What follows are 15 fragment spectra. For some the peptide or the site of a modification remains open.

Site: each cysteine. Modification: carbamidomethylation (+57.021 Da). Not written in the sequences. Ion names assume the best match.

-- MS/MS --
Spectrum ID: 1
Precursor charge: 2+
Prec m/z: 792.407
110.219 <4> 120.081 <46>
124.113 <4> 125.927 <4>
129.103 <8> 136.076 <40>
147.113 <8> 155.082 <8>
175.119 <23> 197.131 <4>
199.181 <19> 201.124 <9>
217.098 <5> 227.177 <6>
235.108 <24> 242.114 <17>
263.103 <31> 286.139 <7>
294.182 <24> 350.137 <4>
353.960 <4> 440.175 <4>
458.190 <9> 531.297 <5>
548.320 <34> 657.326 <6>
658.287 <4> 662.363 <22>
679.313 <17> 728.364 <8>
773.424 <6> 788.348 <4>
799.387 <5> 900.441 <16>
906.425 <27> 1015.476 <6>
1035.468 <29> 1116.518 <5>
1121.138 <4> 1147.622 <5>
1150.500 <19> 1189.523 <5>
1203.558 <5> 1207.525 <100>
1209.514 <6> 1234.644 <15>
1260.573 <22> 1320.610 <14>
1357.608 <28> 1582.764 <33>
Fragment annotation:
  120.081 imm. F
  129.103 y1-H2O
  147.113 y1
  199.181 a2
  227.177 b2
  242.114 int PGS
  294.182 y2
  458.190 int PGSTD
  657.326 y5
  679.313 y13(2+)
  728.364 y6
  799.387 y7
  900.441 y8
  1015.476 y9
  1116.518 y10
  1203.558 y11
  1260.573 y12
  1357.608 y13
Leading candidate: ILPGSTDTAASFEFK, probable
Cleavages seen: 11 of 14; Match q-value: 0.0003; Protein's organism: Verticillium dahliae; Stretches of unproven order: S11-E13

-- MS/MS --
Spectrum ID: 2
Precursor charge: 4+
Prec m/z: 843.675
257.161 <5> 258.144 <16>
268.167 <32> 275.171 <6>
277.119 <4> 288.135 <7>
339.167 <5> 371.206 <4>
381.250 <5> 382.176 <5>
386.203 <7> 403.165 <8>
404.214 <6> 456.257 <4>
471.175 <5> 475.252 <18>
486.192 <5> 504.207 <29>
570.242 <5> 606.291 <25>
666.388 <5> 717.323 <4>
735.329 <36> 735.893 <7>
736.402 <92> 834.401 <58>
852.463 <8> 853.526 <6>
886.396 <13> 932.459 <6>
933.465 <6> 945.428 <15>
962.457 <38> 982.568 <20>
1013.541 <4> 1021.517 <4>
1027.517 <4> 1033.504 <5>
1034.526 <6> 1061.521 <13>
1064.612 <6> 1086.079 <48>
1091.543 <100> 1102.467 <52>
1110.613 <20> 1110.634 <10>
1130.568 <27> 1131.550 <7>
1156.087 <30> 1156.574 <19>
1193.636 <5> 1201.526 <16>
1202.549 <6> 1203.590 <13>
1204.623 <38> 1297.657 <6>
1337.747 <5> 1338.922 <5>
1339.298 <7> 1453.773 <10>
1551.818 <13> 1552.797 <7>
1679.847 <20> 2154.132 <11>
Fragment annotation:
  257.161 y2-H2O
  258.144 y2-NH3
  275.171 y2
  288.135 int WT
  386.203 y3-H2O
  403.165 b3
  404.214 y3
  471.175 int PEED
  475.252 y4
  486.192 b4-H2O
  504.207 b4
  570.242 int PEEDV
  606.291 y5
  717.323 y6-H2O
  735.329 y6
  834.401 y7
  945.428 y8-NH3
  962.457 y8
  1027.517 b17(2+)
  1061.521 y9
  1086.079 y18(2+)
  1102.467 b9
  1156.087 b19(2+)
  1201.526 b10
  2154.132 y18-NH3
Leading candidate: SEWTKPEEDVPYLRPLIEQVQVEMAEQK, probable
Cleavages seen: 13 of 27; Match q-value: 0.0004; Protein's organism: Verticillium dahliae; Stretches of unproven order: S1-W3, K5-D9, P11-I17, E18-Q19, Q27-K28

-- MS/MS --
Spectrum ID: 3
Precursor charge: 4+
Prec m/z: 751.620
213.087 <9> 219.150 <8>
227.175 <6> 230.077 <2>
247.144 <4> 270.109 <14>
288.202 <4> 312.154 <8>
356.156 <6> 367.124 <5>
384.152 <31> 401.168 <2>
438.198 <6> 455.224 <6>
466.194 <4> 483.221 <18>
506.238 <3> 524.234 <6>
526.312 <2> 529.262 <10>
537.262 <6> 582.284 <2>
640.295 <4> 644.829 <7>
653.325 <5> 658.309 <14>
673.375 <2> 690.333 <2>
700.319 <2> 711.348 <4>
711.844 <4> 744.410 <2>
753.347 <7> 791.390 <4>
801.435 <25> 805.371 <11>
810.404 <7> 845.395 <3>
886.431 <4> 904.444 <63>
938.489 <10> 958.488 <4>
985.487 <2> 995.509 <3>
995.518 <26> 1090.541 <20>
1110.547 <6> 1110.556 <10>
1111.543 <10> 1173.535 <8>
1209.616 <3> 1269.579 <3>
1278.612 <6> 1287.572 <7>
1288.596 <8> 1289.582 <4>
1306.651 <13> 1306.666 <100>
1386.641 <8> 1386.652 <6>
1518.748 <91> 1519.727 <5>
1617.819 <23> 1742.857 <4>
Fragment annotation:
  213.087 int PD
  219.150 a2
  230.077 int DN
  247.144 b2
  270.109 int PGD
  288.202 y2
  312.154 int DVP
  384.152 int PGDN
  401.168 int GEDV
  483.221 int PGDNV
  506.238 int PVDGH
  524.234 int PDPVD
  526.312 y4
  582.284 int PGDNVV
  644.829 y12-H2O(2+)
  673.375 y5
  690.333 b6
  711.348 y13(2+)
  711.844 y13(2+) M+1
  744.410 y6
  801.435 y7
  805.371 b7
  886.431 b8-H2O
  904.444 b8
  938.489 y8
  995.518 y9
  1110.547 y10
  1173.535 b11
  1209.616 y11
  1269.579 b12-H2O
  1287.572 b12
  1306.666 y12
  1386.652 b13
  1518.748 y14
  1617.819 y15
Leading candidate: FVEKGEDVPGDNVVPDPVDGHGAFTHLR, confident
Cleavages seen: 19 of 27; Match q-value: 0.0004; Protein's organism: Verticillium dahliae; Stretches of unproven order: F1-V2, E3-E6, P9-D11, T25-H26, L27-R28

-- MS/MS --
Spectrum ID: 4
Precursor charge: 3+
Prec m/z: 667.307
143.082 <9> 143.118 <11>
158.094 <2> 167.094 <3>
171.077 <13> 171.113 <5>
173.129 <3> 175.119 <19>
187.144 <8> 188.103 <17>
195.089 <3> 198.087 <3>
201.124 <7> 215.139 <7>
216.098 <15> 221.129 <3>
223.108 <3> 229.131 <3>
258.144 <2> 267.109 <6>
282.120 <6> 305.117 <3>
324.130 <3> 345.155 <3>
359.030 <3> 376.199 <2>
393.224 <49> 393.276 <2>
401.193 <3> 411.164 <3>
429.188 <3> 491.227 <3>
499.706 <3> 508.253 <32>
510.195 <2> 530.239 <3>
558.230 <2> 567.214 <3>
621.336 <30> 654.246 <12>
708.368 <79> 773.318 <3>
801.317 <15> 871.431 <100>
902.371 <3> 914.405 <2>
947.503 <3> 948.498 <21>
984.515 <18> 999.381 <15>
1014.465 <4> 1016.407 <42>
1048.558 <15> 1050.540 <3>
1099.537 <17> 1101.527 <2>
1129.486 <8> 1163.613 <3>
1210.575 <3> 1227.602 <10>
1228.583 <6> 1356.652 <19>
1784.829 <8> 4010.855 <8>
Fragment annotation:
  158.094 y1-NH3
  167.094 int GH-CO
  173.129 int SL-CO
  175.119 y1
  188.103 a2
  195.089 int GH
  198.087 b2-H2O
  201.124 int SL
  216.098 b2
  229.131 y2-NH3
  267.109 int HE
  282.120 int SGH
  324.130 int GHE
  345.155 b3-H2O
  376.199 y3-NH3
  393.224 y3
  411.164 int SGHE
  429.188 int FSGH
  491.227 y4-NH3
  499.706 b9-H2O(2+)
  508.253 y4
  510.195 int HEQD
  621.336 y5
  708.368 y6
  773.318 b7
  871.431 y7
  984.515 y8
  999.381 b9-NH3
  1016.407 b9
  1099.537 y9
  1129.486 b10
  1210.575 y10-NH3
  1227.602 y10
  1356.652 y11
  1784.829 y15
Leading candidate: NTFSGHEQDIYSLDFAR, confident
Cleavages seen: 11 of 16; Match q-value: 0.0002; Protein's organism: Verticillium dahliae; Stretches of unproven order: N1-T2, F3-H6, F15-A16

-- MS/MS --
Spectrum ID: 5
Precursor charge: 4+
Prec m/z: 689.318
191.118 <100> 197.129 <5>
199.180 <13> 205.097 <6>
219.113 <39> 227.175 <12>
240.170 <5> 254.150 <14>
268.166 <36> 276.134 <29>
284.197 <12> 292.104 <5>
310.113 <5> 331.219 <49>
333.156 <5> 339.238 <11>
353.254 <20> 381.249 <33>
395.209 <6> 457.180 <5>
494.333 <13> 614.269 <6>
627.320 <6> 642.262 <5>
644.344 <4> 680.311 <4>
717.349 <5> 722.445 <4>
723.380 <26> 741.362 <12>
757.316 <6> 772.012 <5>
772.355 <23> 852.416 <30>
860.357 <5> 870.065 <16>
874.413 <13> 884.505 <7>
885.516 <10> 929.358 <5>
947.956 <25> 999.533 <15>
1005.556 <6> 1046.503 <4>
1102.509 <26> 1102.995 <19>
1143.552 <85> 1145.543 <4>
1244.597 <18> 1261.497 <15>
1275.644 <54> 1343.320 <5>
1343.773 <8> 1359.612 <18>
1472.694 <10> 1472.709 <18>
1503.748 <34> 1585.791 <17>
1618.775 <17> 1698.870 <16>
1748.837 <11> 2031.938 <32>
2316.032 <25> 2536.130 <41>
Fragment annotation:
  191.118 a2
  205.097 int GF
  219.113 b2
  276.134 b3
  310.113 int GDH
  331.219 y2
  333.156 int GFQ
  457.180 int GDHF
  627.320 y5-NH3
  644.344 y5
  741.362 y6-NH3
  860.357 b8
  874.413 y14(2+)
  947.956 y15(2+)
  999.533 y8
  1102.509 y18(2+)
  1275.644 y10
  1503.748 y12
  1618.775 y13
  2031.938 y16
  2536.130 y21
Leading candidate: FAGFQGDHFEDLDFELQNPTDRR, confident
Cleavages seen: 12 of 22; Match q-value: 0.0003; Stretches of unproven order: F1-A2, F4-Q5, G6-D7, L12-D13, F14-E15, L16-N18, P19-D21

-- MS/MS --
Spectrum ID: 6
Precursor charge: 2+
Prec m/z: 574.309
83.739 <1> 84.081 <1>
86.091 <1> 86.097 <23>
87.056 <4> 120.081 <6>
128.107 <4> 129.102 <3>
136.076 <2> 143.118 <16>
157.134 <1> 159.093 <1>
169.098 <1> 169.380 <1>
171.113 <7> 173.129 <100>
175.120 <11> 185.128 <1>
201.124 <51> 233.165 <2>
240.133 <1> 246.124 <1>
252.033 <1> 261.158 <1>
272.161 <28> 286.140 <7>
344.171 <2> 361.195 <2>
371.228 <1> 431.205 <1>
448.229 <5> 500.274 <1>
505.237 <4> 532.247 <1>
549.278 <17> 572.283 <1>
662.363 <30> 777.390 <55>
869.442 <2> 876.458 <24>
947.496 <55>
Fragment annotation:
  86.097 imm. L/I
  143.118 int AV-CO
  157.134 int IA-CO
  159.093 imm. W
  171.113 int AV
  173.129 a2
  175.120 y1
  185.128 int IA
  201.124 b2
  272.161 b3
  286.140 int AVD
  344.171 y2-NH3
  361.195 y2
  371.228 b4
  431.205 y3-NH3
  448.229 y3
  532.247 y4-NH3
  549.278 y4
  662.363 y5
  777.390 y6
  876.458 y7
  947.496 y8
Leading candidate: SIAVDITSWR, confident
Cleavages seen: 8 of 9; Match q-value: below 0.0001; Stretches of unproven order: S1-I2

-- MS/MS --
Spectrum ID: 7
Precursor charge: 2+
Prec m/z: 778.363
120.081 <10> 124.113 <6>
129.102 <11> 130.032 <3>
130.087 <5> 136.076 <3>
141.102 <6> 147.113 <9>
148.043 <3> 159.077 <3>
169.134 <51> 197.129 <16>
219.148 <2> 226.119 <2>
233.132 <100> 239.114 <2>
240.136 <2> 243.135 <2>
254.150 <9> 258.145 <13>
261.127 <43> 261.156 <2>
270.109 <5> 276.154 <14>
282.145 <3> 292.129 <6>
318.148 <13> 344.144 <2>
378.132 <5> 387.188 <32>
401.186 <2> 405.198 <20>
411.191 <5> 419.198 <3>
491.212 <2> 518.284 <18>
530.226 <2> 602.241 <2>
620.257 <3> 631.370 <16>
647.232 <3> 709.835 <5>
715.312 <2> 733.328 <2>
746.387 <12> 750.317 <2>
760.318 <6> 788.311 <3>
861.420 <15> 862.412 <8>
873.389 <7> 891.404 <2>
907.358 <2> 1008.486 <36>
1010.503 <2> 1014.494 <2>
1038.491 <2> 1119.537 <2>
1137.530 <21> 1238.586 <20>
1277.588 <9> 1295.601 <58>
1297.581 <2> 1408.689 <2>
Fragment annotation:
  120.081 imm. F
  129.102 y1-H2O
  130.087 y1-NH3
  147.113 y1
  159.077 int GT
  197.129 b2-CH4SO
  233.132 a2
  243.135 int IE
  254.150 b3-CH4SO
  258.145 y2-H2O
  261.127 b2
  276.154 y2
  318.148 b3
  344.144 int DDL
  378.132 int FDD
  387.188 y3-H2O
  401.186 b4-H2O
  405.198 y3
  419.198 b4
  491.212 int FDDL
  518.284 y4
  530.226 b5-H2O
  631.370 y5
  746.387 y6
  861.420 y7
  907.358 b8-H2O
  1008.486 y8
  1119.537 y9-H2O
  1137.530 y9
  1238.586 y10
  1277.588 y11-H2O
  1295.601 y11
  1408.689 y12
Leading candidate: M[Oxidation]LGTEFDDLIEEK, confident
Cleavages seen: 12 of 12; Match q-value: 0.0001; Protein's organism: Verticillium dahliae; Stretches of unproven order: none

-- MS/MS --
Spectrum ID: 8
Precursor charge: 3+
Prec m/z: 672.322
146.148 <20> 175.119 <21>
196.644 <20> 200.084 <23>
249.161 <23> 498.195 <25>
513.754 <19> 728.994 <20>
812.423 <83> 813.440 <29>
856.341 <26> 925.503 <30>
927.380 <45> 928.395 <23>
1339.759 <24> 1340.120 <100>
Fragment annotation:
  175.119 y1
  498.195 b4
  812.423 y6
  856.341 b7
  925.503 y7
  927.380 b8
Leading candidate: [Gln->pyro-Glu]-QRDDETQAYLTEFFLR, probable
Cleavages seen: 6 of 15; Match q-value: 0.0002; Stretches of unproven order: Q1-D4, E5-Q7, T11-L15

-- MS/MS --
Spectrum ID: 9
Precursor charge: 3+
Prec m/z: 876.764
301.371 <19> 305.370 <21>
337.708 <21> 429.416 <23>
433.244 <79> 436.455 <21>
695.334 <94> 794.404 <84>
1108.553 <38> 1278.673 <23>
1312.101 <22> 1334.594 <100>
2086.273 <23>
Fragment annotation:
  433.244 y5
  695.334 y7
  794.404 y8
  1108.553 y11
  1278.673 y13
Leading candidate: GFDSVNGGVSTTDLGLTNVVFDTGAGK, possible

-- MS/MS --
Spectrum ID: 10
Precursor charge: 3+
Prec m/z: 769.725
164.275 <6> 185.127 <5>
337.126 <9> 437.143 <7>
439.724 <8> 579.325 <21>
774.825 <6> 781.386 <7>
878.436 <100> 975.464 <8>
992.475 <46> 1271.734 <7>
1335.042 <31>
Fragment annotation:
  185.127 b2
  439.724 y8(2+)
  579.325 y5
  781.386 y7
  878.436 y8
  975.464 y9-NH3
  992.475 y9
Leading candidate: AILNNPSTYEVLNPSDFGLSR, probable
Cleavages seen: 5 of 20; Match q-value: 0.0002; Protein's organism: Verticillium dahliae; Stretches of unproven order: A1-I2, L3-L12, S15-D16, F17-R21

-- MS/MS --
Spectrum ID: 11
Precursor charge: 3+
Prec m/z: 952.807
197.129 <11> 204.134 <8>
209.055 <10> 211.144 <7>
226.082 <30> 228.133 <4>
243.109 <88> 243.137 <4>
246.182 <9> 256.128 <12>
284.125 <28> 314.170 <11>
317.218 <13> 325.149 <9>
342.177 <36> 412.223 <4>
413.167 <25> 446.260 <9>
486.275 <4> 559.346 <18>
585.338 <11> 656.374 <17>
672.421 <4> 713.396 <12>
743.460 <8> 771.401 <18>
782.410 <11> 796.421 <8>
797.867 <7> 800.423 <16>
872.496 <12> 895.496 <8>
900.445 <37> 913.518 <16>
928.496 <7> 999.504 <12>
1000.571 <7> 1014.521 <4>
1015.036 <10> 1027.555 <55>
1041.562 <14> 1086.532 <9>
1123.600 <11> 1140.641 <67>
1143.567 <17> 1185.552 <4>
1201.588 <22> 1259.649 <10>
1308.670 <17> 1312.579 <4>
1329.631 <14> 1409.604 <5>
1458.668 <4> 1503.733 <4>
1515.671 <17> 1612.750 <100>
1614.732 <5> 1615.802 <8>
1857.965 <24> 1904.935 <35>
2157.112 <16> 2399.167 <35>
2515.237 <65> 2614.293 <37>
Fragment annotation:
  226.082 b2-NH3
  228.133 int GLG
  243.109 b2
  246.182 y2
  314.170 int EAI
  317.218 y3
  325.149 b3-NH3
  342.177 b3
  446.260 y4
  559.346 y5
  672.421 y6
  743.460 y7
  872.496 y8
  1143.567 y21(2+)
  1857.965 y17
  2157.112 y20
  2515.237 y23
  2614.293 y24
Leading candidate: NQVNDEEGLGGKIEDEEKEAILEAVK, probable
Cleavages seen: 12 of 25; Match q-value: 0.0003; Protein's organism: Verticillium dahliae; Stretches of unproven order: N1-Q2, N4-D5, E7-L9, G10-K18, V25-K26

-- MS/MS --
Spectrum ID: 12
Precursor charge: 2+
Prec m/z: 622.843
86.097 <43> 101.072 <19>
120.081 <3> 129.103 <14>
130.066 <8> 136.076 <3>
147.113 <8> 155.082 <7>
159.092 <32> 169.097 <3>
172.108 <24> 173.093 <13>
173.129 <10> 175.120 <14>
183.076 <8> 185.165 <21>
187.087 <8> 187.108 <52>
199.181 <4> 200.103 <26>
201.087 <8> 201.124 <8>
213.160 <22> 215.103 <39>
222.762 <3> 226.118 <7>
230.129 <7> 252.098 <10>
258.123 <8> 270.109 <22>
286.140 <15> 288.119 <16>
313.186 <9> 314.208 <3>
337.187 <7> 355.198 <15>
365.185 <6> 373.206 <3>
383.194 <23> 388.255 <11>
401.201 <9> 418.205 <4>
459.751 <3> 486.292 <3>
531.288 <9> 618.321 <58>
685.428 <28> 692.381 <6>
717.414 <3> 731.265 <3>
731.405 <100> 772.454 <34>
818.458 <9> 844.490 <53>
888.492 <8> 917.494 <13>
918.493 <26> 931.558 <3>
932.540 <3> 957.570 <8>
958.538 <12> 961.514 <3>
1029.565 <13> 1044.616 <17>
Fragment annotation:
  86.097 imm. L/I
  173.093 a2
  173.129 int SL-CO
  175.120 y1
  183.076 b2-H2O
  201.087 b2
  201.124 int SL
  270.109 b3-H2O
  288.119 b3
  314.208 int SLI
  373.206 a4
  383.194 b4-H2O
  401.201 b4
  418.205 y3
  531.288 y4
  618.321 y5
  731.405 y6
  844.490 y7
  957.570 y8
  1044.616 y9
Leading candidate: EASLILSLNER, confident
Cleavages seen: 8 of 10; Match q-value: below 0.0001; Protein's organism: Verticillium dahliae; Stretches of unproven order: E1-A2, N9-E10

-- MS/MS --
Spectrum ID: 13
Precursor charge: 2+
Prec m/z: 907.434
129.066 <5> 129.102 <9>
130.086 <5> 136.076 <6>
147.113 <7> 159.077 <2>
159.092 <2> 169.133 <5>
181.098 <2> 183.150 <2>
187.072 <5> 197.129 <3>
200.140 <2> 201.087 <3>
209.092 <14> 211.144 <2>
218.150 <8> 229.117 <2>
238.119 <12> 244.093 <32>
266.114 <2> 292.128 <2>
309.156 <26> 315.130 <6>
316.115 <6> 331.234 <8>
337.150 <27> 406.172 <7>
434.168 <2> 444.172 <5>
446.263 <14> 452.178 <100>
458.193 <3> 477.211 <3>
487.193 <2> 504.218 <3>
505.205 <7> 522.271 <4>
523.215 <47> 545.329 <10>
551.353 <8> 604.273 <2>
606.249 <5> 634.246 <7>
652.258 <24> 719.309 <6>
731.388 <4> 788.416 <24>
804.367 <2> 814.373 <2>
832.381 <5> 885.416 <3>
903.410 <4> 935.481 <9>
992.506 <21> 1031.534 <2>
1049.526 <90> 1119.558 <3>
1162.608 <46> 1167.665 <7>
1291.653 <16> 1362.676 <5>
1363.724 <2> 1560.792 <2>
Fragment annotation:
  129.066 int GA
  129.102 y1-H2O
  130.086 y1-NH3
  147.113 y1
  159.077 int AD-CO
  181.098 a2
  187.072 int AD
  200.140 y2-H2O
  201.087 int AE
  209.092 b2
  218.150 y2
  229.117 int EV
  238.119 a3
  244.093 int GAD
  266.114 b3
  309.156 a4
  315.130 int GADA
  316.115 int DAE
  331.234 y3
  337.150 b4
  434.168 b5-H2O
  446.263 y4
  452.178 b5
  505.205 b6-H2O
  523.215 b6
  545.329 y5
  634.246 b7-H2O
  652.258 b7
  731.388 y7
  788.416 y8
  935.481 y9
  992.506 y10
  1049.526 y11
  1162.608 y12
  1291.653 y13
Leading candidate: [Gln->pyro-Glu]-QPGADAEIGGFGGEVDLAK, confident
Cleavages seen: 16 of 18; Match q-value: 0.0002; Protein's organism: Verticillium dahliae; Stretches of unproven order: Q1-P2, G13-E14

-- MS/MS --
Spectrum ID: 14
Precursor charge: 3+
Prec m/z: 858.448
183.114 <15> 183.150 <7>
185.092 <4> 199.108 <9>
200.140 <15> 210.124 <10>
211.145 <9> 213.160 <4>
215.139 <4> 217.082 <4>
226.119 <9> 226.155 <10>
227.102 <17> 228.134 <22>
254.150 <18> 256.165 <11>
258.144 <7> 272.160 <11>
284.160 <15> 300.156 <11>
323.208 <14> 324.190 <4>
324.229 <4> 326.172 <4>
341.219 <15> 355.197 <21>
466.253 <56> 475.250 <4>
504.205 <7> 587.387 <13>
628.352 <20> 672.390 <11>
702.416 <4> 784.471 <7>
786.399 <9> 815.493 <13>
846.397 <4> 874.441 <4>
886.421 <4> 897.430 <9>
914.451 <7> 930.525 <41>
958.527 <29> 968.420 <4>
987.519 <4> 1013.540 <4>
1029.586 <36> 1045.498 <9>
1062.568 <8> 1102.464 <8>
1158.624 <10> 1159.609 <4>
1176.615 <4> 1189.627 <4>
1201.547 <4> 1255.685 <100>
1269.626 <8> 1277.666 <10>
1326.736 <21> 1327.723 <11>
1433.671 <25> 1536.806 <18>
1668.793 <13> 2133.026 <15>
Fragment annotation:
  200.140 a2
  210.124 b2-H2O
  228.134 b2
  323.208 b3-H2O
  324.190 b3-NH3
  324.229 int PLL
  341.219 b3
  466.253 y4
  846.397 y7
  1045.498 y9
  1433.671 y12
Leading candidate: QVIVPLLETFPQYAQHQDPGHR, probable
Cleavages seen: 6 of 21; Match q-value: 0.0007; Stretches of unproven order: Q1-V2, V4-F10, P11-Y13, A14-Q15, H16-D18, P19-R22

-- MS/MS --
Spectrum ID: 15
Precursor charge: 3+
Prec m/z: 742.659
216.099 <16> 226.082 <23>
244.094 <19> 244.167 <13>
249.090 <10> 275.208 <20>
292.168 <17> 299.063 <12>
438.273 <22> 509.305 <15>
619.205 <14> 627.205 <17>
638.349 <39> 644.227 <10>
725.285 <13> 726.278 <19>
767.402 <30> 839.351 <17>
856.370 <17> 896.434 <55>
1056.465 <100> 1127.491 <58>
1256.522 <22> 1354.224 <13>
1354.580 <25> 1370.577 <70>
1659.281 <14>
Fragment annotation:
  216.099 int NE-CO
  226.082 int NE-H2O
  244.094 int NE
  275.208 y2
  438.273 y3
  509.305 y4
  627.205 b5-NH3
  638.349 y5
  644.227 b5
  725.285 b6-H2O
  726.278 b6-NH3
  767.402 y6
  839.351 b7-NH3
  856.370 b7
  896.434 y7
  1056.465 y8
  1127.491 y9
  1256.522 y10
  1370.577 y11
Leading candidate: QAHM[Oxidation]CVLNEACEEEAYKK, confident
Cleavages seen: 11 of 17; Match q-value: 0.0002; Protein's organism: Verticillium dahliae; Stretches of unproven order: Q1-C5, V6-L7

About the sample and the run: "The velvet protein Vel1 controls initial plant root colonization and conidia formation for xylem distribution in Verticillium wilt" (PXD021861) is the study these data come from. The sample was obtained from Verticillium dahliae JR2. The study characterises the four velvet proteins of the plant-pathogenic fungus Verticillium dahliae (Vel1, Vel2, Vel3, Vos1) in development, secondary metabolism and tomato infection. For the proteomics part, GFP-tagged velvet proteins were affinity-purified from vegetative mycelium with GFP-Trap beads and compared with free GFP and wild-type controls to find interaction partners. Mycelium grown 72 h in potato dextrose medium; lysate GFP-Trap pull-down, glycine elution, chloroform-methanol precipitation, RapiGest, trypsin digestion, StageTip cleanup; nanoLC on PepMap C18 50 cm column, Q Exactive HF, HCD, label-free quantification. The proteins underwent trypsin digestion. The instrument used was Q Exactive HF. These are deconvoluted peaks, so an ion of higher charge, the precursor included, can appear at its 1+ m/z.